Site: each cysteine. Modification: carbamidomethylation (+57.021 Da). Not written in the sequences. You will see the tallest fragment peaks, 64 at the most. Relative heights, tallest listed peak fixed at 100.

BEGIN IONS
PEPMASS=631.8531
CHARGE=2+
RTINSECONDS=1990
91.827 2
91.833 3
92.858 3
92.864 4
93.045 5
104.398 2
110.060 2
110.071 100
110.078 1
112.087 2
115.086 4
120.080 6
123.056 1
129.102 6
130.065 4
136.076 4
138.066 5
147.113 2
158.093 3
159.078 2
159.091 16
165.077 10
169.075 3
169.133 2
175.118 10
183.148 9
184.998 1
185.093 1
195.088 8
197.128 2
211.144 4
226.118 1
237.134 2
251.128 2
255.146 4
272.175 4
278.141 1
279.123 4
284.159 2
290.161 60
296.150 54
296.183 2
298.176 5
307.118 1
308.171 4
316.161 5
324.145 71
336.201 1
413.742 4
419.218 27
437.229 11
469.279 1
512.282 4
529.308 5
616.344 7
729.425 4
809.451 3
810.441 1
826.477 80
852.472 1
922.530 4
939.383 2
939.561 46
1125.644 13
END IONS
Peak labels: 175.12 (y1), 529.31 (y5), 616.34 (y6), 729.43 (y7), 826.48 (y8), 413.74 (y8++), 939.56 (y9), 1125.64 (y10), 324.15 (b2), 437.23 (b3), 158.09 (y1-NH3), 316.16 (y3-NH3), 512.28 (y5-NH3), 809.45 (y8-NH3), 922.53 (y9-NH3), 419.22 (b3-H2O), 296.15 (a2), 159.08 (TG internal), 169.13 (PV-CO internal), 183.15 (LP-CO internal), 185.09 (SP internal), 197.13 (PV internal), 211.14 (LP internal), 284.16 (SPV internal), 298.18 (PLS internal), 110.07 (imm. H), 112.09 (imm. R-NH3), 159.09 (imm. W)
ID: HWLPLSPVTGR
Confidence: very high
Modifications: none | Chemical formula: C59H91N17O14 | Intensity explained: 75% | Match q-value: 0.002 | Protein match: Heme biosynthesis protein HemY (LMG27198_02410, A0A9W6GQU8) | Observed mass: 1261.692 Da | Stretches of unproven order: P7-G10

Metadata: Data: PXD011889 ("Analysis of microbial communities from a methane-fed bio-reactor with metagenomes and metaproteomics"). Sample details: organism: bioreactor microbial community (Methylocystis, Pseudoxanthomonas, Meiothermus); treatment: methane with selenate as electron acceptor. Digestion enzyme: trypsin. Instrument: Q Exactive Plus (fragmentation by HCD).